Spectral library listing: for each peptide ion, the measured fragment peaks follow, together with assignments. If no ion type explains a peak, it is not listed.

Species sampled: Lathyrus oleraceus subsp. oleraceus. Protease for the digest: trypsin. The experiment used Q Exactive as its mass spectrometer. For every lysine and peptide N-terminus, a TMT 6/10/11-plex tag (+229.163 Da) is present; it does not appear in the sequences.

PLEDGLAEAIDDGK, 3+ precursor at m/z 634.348
157.133:8 "LA-CO internal"
173.092:5 "AE-CO internal"
183.076:1 "AE-H2O internal"
185.128:3 "LA internal"
201.087:17 "AE internal"
201.123:2 "ID-CO internal"
227.066:1 "ED-H2O internal"
229.118:2 "ID internal"
230.170:26 "intact tag"
245.076:1 "ED internal"
272.124:2 "AEA internal"
300.155:1 "AID internal"
376.275:8 "y1"
412.312:5 "a2"
433.297:50 "y2"
440.307:12 "b2"
541.355:2 "a3"
548.324:27 "y3"
569.349:11 "b3"
645.340:5 "y4-H2O"
663.351:48 "y4"
684.376:34 "b4"
723.386:2 "b5-H2O"
741.398:100 "b5"
758.423:2 "y5-H2O"
776.436:10 "y5"
826.487:27 "a6"
836.471:4 "b6-H2O"
847.473:4 "y6"
854.482:61 "b6"
897.522:3 "a7"
907.510:2 "b7-H2O"
925.519:33 "b7"
976.516:1 "y7"
1026.566:4 "a8"
1054.562:20 "b8"
1097.602:1 "a9"
1125.599:8 "b9"
Estimated probability: 0.99

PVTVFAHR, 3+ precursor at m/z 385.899
110.072:43 "immonium H"
112.087:4 "immonium R-NH3"
120.081:86 "immonium F"
156.593:7 "y2++"
157.108:3 "y1-H2O"
158.092:12 "y1-NH3"
175.119:71 "y1"
181.109:5 "AH-CO internal"
192.112:4 "y3++"
209.103:18 "AH internal"
230.170:59 "intact tag"
265.646:3 "y4++"
294.167:6 "y2-H2O"
295.151:20 "y2-NH3"
299.228:49 "a1"
312.178:25 "y2"
327.222:8 "b1"
356.172:11 "FAH internal"
366.188:10 "y3-NH3"
383.215:48 "y3"
398.296:78 "a2"
426.291:100 "b2"
499.344:19 "a3"
509.328:54 "b3-H2O"
513.257:10 "y4-NH3"
527.339:90 "b3"
530.284:75 "y4"
598.411:7 "a4"
608.397:8 "b4-H2O"
612.326:2 "y5-NH3"
626.407:11 "b4"
629.351:13 "y5"
Estimated probability: 0.99

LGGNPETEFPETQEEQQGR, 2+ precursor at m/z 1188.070
112.087:4 "immonium R-NH3"
120.081:4 "immonium F"
158.092:9 "y1-NH3"
175.119:9 "y1"
199.108:6 "PE-CO internal"
215.113:4 "y2-NH3"
227.103:17 "PE internal"
230.114:4 "TQ internal"
230.170:100 "intact tag"
232.140:6 "y2"
240.098:7 "QE-H2O internal"
258.109:5 "QE internal"
310.139:11 "PET-H2O internal"
315.259:29 "a1"
326.146:4 "GGNP internal"
328.150:12 "PET internal"
343.254:35 "b1"
360.199:5 "y3"
387.150:4 "QEE internal"
400.275:20 "b2"
429.302:7 "a3"
456.209:5 "PETQ internal"
457.193:4 "PETE internal"
457.298:30 "b3"
471.232:5 "y4-NH3"
488.258:15 "y4"
543.346:42 "a4"
571.340:68 "b4"
585.252:7 "PETQE internal"
617.302:13 "y5"
746.345:4 "y6"
769.441:10 "a6"
797.437:20 "b6"
874.397:4 "y7"
898.481:8 "b7"
975.449:16 "y8"
999.531:7 "a8"
1027.531:21 "b8"
1146.604:8 "a9"
1174.602:13 "b9"
1201.547:29 "y10"
1348.619:20 "y11"
1477.670:3 "y12"
1578.713:7 "y13"
1804.793:9 "y15"
2375.137:25 "p"
Estimated probability: 0.99